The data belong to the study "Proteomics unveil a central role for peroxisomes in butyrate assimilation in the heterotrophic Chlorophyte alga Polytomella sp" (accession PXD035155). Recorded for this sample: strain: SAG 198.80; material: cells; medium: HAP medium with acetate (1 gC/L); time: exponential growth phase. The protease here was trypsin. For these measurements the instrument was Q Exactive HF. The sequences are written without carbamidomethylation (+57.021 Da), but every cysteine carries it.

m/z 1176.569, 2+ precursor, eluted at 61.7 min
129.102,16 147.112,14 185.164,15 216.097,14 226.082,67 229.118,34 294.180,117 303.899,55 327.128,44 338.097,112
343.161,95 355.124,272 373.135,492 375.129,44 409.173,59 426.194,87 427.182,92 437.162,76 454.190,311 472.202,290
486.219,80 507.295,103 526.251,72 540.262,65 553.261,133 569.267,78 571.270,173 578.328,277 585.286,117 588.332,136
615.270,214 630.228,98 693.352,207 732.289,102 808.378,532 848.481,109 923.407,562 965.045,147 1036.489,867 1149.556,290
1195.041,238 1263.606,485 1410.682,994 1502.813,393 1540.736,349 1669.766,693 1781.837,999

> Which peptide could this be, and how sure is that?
{"ENEVVLEEFNLLDDDANVFK": 0.99}

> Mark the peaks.
1781.84 is y15, 1410.68 is y12, 1036.49 is y9, 923.41 is y8, 808.38 is y7, 373.14 is b3, 1263.61 is y11, 454.19 is b4-H2O, 472.20 is b4, 578.33 is y5, 355.12 is b3-H2O, 693.35 is y6, 571.27 is b5, 553.26 is b5-H2O, 294.18 is y2, 507.30 is y4, 343.16 is int. NEV, 226.08 is b2-H2O, 229.12 is int. EV, 129.10 is y1-H2O, 216.10 is a2, 147.11 is y1

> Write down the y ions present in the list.
y1, y2, y4, y5, y6, y7, y8, y9, y11, y12 and y15.

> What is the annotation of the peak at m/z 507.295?
The peak at m/z 507.295 belongs to y4, i.e. the last 4 residues (NVFK), charge 1+.

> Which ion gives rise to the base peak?
The signal at m/z 1781.837 corresponds to y15, namely the last 15 residues (LEEFNLLDDDANVFK), charge 1+.